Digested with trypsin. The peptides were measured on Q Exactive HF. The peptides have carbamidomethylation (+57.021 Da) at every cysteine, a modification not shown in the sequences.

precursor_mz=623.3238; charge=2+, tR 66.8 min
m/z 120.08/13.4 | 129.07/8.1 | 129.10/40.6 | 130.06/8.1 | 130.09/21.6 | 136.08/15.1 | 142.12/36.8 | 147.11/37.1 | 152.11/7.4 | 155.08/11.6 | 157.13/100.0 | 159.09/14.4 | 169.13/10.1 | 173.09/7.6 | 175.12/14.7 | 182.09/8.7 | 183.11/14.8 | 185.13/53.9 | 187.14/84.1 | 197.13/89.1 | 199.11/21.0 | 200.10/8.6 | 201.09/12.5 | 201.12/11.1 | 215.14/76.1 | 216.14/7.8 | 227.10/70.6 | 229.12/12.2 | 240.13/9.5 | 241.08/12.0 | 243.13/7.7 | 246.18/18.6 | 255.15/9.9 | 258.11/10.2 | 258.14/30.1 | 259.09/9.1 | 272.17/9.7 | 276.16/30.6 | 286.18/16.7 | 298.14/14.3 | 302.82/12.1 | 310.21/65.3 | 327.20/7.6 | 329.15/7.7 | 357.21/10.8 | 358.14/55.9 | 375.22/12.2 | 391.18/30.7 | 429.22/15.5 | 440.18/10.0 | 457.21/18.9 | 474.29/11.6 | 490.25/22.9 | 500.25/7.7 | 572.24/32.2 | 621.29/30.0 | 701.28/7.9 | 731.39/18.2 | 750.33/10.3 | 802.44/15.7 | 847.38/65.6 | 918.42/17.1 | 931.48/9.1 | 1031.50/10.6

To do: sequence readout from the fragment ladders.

The precursor has m/z 623.3238 and charge 2+, which gives a neutral mass of 1244.633 Da.

y ions in order from the C-terminus, measured from water plus a proton (19.018):
y1 147.11: +128.09 = K
y2 276.16: +129.05 = E
y3 391.18: +115.02 = D
y4 490.25: +99.07 = V
y5 621.29: +131.04 = M
y6 750.33: +129.04 = E
y7 847.38: +97.05 = P
y8 918.42: +71.04 = A
y9 1031.50: +113.08 = L/I
Mass difference, last y ion to MH+: 214.14 = a gap, perhaps L/I + T

That gives [214.14 Da]LAPEMVDEK; these steps do not settle the rest. Leu and Ile weigh the same, so both are written L.

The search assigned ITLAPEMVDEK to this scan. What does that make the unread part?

IT weighs 214.132, for the gap of 214.14.
Whole peptide: calculated 1244.632 Da, measured 1244.633.

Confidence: 99%
Peak annotations: 147.11 y1; 276.16 y2; 391.18 y3; 490.25 y4; 621.29 y5; 750.33 y6; 847.38 y7; 918.42 y8; 1031.50 y9; 215.14 b2; 129.10 y1-H2O; 130.09 y1-NH3; 258.14 y2-H2O; 197.13 b2-H2O; 310.21 b3-H2O; 187.14 a2; 157.13 internal-LA-CO; 185.13 internal-LA; 199.11 internal-PE-CO; 227.10 internal-PE; 286.18 internal-TLA; 298.14 internal-APE; 358.14 internal-PEM; 457.21 internal-PEMV; 572.24 internal-PEMVD; 701.28 internal-PEMVDE